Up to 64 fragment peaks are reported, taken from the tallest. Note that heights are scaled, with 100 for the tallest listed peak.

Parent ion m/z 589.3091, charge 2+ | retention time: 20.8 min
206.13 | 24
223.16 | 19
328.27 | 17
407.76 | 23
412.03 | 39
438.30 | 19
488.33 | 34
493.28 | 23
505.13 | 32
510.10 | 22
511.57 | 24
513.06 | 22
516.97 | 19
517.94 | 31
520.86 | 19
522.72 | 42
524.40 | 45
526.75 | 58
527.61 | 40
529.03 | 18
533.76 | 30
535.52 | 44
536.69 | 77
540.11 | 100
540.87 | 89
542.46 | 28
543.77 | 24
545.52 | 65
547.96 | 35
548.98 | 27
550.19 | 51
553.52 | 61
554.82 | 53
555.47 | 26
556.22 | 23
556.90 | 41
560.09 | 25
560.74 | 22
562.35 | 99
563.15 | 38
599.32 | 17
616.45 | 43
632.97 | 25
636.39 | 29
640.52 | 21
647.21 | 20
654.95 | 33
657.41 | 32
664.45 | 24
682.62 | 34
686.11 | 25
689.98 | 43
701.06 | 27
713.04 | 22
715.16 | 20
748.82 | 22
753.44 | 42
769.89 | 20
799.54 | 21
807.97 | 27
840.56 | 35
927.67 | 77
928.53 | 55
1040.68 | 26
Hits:
* HLSSAHAELGR: 0.98
Mods: none
Monoisotopic mass: 1176.6000 Da
Intensity explained: 16%
Cleavages seen: 6 of 10
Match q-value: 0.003
Order not fixed by the main ion series: A7-R11
Labelled peaks:
| m/z | ion |
|---|---|
| 545.52 | y5 |
| 682.62 | y6 |
| 753.44 | y7 |
| 840.56 | y8 |
| 927.67 | y9 |
| 1040.68 | y10 |
| 520.86 | y10^2 |
| 928.53 | y9 isotope |

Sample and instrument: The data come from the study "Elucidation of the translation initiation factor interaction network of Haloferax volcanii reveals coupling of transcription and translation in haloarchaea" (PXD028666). Sample source (organism): Haloferax volcanii. Experimental condition: material: cytoplasmic extract, nickel affinity eluate; extract: His6-tag co-affinity isolation, tryptic digest. The peptides result from digestion with trypsin. Peptides were fragmented with CID and the spectra were recorded on LTQ Orbitrap Velos. Fragments were measured at unit resolution, so match them within 0.5 m/z.